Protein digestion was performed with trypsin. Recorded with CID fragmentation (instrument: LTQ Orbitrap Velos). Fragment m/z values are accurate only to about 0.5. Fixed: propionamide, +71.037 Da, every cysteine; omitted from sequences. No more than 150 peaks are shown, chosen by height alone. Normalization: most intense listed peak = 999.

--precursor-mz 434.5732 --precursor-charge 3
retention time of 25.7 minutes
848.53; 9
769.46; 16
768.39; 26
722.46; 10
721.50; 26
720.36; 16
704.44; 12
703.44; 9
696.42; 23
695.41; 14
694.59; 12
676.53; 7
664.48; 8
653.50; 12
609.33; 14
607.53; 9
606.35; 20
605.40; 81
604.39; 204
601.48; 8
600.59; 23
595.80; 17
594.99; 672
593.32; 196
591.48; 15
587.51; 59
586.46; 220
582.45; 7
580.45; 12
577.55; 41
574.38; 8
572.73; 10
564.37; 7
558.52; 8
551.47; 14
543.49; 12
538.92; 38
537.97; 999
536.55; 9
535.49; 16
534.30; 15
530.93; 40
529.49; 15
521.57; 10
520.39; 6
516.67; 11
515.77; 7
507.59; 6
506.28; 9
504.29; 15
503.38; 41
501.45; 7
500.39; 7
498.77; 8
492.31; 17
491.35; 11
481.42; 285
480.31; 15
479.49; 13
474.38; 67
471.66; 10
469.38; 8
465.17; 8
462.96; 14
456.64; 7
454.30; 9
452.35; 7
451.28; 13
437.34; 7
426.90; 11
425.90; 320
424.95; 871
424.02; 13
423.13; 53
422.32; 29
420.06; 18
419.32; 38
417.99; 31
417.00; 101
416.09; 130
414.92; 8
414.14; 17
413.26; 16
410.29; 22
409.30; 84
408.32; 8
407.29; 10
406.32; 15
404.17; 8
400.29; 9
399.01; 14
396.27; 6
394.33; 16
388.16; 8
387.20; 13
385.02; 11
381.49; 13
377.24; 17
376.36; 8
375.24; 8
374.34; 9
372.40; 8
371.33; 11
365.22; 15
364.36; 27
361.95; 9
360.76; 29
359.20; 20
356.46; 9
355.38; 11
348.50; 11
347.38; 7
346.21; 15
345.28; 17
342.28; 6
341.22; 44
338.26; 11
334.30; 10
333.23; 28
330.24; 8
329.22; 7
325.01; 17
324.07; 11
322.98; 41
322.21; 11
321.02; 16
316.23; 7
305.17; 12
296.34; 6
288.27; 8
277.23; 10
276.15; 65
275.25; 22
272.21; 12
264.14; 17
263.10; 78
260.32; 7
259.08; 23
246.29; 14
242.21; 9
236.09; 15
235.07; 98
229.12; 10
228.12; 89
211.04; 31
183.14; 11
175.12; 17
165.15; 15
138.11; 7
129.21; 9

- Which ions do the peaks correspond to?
  b2-NH3 211.04
b2 228.12
y2 275.25
b3 341.22
y6++ 360.76
y7-H2O++ or y7-NH3++ 416.09
y7++ 424.95
y8++ 481.42
y9++ 537.97
y10++ 594.99
b6 696.42

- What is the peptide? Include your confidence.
  - INLLQNDSEKK 99%

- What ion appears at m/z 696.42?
  At m/z 696.42: b6, corresponding to the first 6 residues (INLLQN), charge 1+.

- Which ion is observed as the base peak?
  m/z 537.97 is labelled y9++, which refers to the last 9 residues (LLQNDSEKK), charge 2+.

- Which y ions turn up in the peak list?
  y2, y6, y7, y8, y9 and y10.